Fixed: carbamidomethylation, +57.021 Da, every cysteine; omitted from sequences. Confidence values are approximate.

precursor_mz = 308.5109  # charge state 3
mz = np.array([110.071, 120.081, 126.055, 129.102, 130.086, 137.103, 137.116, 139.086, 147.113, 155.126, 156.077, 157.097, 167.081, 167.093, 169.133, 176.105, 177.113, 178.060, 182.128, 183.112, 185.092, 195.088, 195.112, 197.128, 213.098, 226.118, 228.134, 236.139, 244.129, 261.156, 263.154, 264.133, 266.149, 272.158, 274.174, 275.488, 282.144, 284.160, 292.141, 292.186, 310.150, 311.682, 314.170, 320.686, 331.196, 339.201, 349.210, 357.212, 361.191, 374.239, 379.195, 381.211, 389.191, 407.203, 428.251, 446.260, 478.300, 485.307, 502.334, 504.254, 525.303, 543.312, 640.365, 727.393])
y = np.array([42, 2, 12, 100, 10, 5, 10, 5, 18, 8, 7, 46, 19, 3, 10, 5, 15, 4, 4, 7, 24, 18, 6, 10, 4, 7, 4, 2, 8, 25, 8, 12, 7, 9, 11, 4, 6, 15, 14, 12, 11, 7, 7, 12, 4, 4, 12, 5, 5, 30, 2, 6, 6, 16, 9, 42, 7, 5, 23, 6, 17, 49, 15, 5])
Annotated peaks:
110.07 imm H
137.12 y1-H2O
155.13 y1
169.13 a2
197.13 b2
264.13 PSP-H2O internal
266.15 b3-H2O
272.16 y5^2+
274.17 y2-H2O
275.49 y8^3+
282.14 PSP internal
284.16 b3
292.14 PGH internal
292.19 y2
320.69 y6^2+
331.20 y3-H2O
349.21 y3
379.20 PSPP internal
381.21 b4
389.19 PPGH internal
428.25 y4-H2O
446.26 y4
543.31 y5
640.37 y6
727.39 y7
Best hit: VPSPPPGHK[Label:13C(6)15N(2)] (99%)
Chemical formula: C36[13C]6H66N10[15N]2O11
Precursor mass error: -0.8 ppm
Explained intensity: 39%
Backbone bonds with an ion: 8 of 8
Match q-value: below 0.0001
Taxon: Homo sapiens
Order taken from the database: none

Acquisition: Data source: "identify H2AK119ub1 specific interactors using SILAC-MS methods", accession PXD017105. Organism of origin: Homo sapiens. Recorded for this sample: strain: HEK293T; material: nuclear extract pull-down; extract: mononucleosome pull-down, in-gel digest; bait: H2AK119ub1 mononucleosome and unmodified H2A mononucleosome mixed. Proteins were proteolysed with trypsin. How were the spectra acquired? On Q Exactive, using HCD.